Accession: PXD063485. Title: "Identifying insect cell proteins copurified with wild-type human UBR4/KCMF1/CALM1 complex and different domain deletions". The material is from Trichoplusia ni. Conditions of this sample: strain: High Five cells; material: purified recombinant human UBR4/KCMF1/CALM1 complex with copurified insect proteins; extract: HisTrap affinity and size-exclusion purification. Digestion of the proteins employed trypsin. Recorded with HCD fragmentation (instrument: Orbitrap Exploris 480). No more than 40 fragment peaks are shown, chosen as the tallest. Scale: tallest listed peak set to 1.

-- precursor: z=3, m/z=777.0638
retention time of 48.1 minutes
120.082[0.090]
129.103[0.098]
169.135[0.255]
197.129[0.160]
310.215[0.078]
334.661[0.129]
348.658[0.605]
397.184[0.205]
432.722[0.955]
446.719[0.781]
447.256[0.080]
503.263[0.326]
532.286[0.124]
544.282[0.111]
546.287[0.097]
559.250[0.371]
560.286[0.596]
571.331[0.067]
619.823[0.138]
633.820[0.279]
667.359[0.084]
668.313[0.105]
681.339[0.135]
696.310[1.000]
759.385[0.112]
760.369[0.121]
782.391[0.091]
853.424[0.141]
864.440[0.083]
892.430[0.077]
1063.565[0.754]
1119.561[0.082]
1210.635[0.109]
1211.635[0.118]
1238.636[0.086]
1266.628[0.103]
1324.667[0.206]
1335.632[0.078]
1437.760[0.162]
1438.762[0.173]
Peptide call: RGSEEHPVINFPLATHFSYK (very high)
Precursor mass error: +1.9 ppm | Explained intensity: 82% | Backbone bonds with an ion: 11 of 19 | Source protein: Single-stranded DNA-binding protein, mitochondrial (LOC113508427, A0A7E5X262) | Position in protein: 52-71 | Species: Trichoplusia ni | Measured neutral mass: 2328.170 Da
Annotation: 120.082 = immonium F; 129.103 = y1-H2O+; 169.135 = int(PV-CO); 197.129 = int(PV); 310.215 = int(PVI); 348.658 = b6++; 397.184 = b7++; 446.719 = b8++; 503.263 = b9++; 532.286 = y9++; 544.282 = y4+; 559.250 = b5+; 560.286 = b10++; 571.331 = int(PVINF); 633.820 = b11++; 667.359 = int(PLATHF); 668.313 = a6+; 681.339 = y5+; 696.310 = b6+; 782.391 = y6+; 853.424 = y7+; 864.440 = a8+; 892.430 = b8+; 1063.565 = y9+; 1119.561 = b10+; 1210.635 = y10+; 1211.635 = y10+ 13C; 1238.636 = a11+; 1266.628 = b11+; 1324.667 = y11+; 1437.760 = y12+; 1438.762 = y12+ 13C